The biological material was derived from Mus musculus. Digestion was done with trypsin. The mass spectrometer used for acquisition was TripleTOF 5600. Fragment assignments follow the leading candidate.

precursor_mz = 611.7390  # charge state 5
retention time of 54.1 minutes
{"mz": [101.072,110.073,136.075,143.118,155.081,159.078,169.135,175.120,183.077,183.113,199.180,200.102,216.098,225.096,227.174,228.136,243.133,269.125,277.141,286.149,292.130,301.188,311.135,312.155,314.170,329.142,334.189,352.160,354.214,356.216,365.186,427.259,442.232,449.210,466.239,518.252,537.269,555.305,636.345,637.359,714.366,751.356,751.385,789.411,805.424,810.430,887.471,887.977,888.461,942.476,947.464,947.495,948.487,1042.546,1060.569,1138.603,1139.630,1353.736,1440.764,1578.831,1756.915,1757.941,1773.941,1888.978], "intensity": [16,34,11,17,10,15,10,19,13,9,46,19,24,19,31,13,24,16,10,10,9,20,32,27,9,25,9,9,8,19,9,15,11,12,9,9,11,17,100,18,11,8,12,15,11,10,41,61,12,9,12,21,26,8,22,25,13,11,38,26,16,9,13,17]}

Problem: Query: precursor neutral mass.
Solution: 3053.659 Da, found by subtracting 1.00728 from the m/z and multiplying the difference by 5.

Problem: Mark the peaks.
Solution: {"175.120": "y1", "466.239": "y3", "537.269": "y4", "636.345": "y5", "751.385": "y6", "947.495": "y8", "1060.569": "y9", "1353.736": "y11", "1440.764": "y12", "789.411": "y13^2", "1773.941": "y15", "887.471": "y15^2", "1888.978": "y16", "227.174": "b2", "356.216": "b3", "427.259": "b4", "555.305": "b5", "286.149": "y2-17", "449.210": "y3-17", "1756.915": "y15-17", "637.359": "b6-17", "199.180": "a2", "159.078": "int. TG", "200.102": "int. AQ", "216.098": "int. TGG", "225.096": "int. HS", "243.133": "int. LE", "292.130": "int. YQ", "311.135": "int. EAQ-18", "312.155": "int. DPV", "314.170": "int. LEA", "329.142": "int. EAQ", "334.189": "int. PVH", "110.073": "imm(H)", "136.075": "imm(Y)", "887.977": "y15^2 isotope"}

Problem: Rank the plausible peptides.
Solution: LLEAQVATGGIIDPVHSHRLPVDVAYQR
Assignment confidence: 0.99

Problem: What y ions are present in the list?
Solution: y1, y3, y4, y5, y6, y8, y9, y11, y12, y13, y15 and y16.

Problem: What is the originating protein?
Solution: Plectin (Plec, Q9QXS1), residues 3608 to 3635.

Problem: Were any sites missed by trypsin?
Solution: Count: 1. Location: after R19.

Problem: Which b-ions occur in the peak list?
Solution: b2, b3, b4 and b5.